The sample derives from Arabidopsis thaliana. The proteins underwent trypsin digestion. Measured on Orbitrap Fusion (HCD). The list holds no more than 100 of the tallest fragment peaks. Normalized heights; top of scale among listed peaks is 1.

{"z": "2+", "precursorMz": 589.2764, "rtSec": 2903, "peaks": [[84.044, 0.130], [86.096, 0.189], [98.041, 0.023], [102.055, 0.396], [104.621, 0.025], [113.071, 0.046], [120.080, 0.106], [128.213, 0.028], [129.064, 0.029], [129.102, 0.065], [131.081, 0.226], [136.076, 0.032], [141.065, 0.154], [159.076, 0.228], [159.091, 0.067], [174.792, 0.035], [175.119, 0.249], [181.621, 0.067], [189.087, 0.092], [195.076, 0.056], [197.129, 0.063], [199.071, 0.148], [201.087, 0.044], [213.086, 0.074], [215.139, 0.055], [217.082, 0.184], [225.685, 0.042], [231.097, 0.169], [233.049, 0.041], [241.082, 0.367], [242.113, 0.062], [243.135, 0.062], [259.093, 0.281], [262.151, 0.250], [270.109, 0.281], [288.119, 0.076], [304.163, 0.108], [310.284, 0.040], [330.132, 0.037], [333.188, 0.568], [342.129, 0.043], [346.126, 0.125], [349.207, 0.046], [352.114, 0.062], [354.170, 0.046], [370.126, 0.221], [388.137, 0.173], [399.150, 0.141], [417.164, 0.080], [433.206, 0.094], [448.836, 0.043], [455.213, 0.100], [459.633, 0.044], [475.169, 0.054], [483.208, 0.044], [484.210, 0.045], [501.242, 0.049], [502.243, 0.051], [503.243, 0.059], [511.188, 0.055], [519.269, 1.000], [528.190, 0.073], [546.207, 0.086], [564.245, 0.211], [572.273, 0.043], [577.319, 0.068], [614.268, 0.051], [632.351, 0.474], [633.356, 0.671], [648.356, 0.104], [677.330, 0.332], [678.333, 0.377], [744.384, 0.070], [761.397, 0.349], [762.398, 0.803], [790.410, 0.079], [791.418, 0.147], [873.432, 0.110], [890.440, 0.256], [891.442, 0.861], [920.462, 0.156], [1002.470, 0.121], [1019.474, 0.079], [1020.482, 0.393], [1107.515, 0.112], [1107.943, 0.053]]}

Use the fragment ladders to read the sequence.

From precursor m/z 589.2764 and charge 2+, the neutral mass comes to 1176.538 Da.

In the y series, reading runs from the C-terminus and begins at water plus a proton (19.018):
y1 175.119: +156.101 = R
y2 262.151: +87.032 = S
y3 333.188: +71.037 = A
y4 519.269: +186.081 = W
y5 632.351: +113.082 = L/I
y6 761.397: +129.046 = E
y7 890.440: +129.043 = E
y8 1019.474: +129.034 = E
Interval from the last y ion to the full peptide (MH+): 158.07 = tentatively A + S, or G + T, order unknown

b series | from N-terminus | start H+ (1.007):
b2 159.076: +158.069 = tentatively A + S, or G + T, order unknown
b3 288.119: +129.043 = E
b4 417.164: +129.045 = E
b5 546.207: +129.043 = E

So far the sequence reads {158.069}EEELWASR, with masses in place of the unread parts. L stands for leucine or isoleucine, which have the same mass.

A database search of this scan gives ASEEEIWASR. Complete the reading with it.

158.069: AS, 158.069 by calculation
Whole peptide: calculated 1176.541 Da, measured 1176.538.

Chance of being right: 99%
Labelled peaks: 84.044 imm E-18, 86.096 imm L/I, 102.055 imm E, 131.081 a2, 141.065 b2-18, 159.076 b2, 159.091 imm W, 175.119 y1, 262.151 y2, 270.109 b3-18, 288.119 b3, 333.188 y3, 346.126 SEE internal, 370.126 EEE-18 internal, 388.137 EEE internal, 399.150 b4-18, 417.164 b4, 475.169 SEEE internal, 501.242 y8-18^2, 502.243 y4-17, 519.269 y4, 528.190 b5-18, 546.207 b5, 632.351 y5, 761.397 y6, 890.440 y7, 1019.474 y8